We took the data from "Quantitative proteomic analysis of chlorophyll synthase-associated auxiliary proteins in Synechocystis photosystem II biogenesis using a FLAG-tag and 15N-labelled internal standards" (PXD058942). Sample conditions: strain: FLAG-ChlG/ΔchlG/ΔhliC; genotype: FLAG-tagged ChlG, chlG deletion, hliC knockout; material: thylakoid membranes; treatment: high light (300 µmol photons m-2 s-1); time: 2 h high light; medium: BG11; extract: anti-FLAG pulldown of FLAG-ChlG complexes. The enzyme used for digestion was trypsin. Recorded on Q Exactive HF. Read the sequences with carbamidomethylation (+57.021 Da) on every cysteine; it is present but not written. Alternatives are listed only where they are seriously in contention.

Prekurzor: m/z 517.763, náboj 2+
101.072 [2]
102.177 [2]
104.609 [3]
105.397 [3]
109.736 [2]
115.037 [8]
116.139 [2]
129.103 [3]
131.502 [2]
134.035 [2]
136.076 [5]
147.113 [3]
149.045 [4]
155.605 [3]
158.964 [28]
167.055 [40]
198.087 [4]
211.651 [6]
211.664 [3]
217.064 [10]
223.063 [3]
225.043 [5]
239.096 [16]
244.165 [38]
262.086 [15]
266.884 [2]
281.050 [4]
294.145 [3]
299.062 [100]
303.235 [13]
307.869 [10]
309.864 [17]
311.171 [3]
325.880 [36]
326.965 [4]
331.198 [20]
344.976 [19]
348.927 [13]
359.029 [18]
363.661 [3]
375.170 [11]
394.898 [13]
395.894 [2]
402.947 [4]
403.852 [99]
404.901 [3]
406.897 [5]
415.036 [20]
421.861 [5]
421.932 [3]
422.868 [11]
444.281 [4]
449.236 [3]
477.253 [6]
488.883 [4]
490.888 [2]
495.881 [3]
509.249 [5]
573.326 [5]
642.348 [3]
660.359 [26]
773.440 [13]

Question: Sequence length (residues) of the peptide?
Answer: A total of 9 residues.

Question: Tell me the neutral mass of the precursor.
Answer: The neutral mass is 1033.511 Da, from (m/z − 1.00728) × 2.

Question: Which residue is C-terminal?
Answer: That is lysine (K).

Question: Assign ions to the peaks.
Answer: 147.11 is y1 +K; 244.17 is y2 +P; 331.20 is y3 +S; 444.28 is y4 +L; 573.33 is y5 +E; 660.36 is y6 +S; 773.44 is y7 +L; 262.09 is b2 +M[Oxidation]N; 375.17 is b3 +L; 129.10 is y1-H2O; 642.35 is y6-H2O; 198.09 is b2-CH4SO; 311.17 is b3-CH4SO; 509.25 is precursor-NH3²⁺

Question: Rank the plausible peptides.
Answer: {"M[Oxidation]NLSELSPK": "99%"}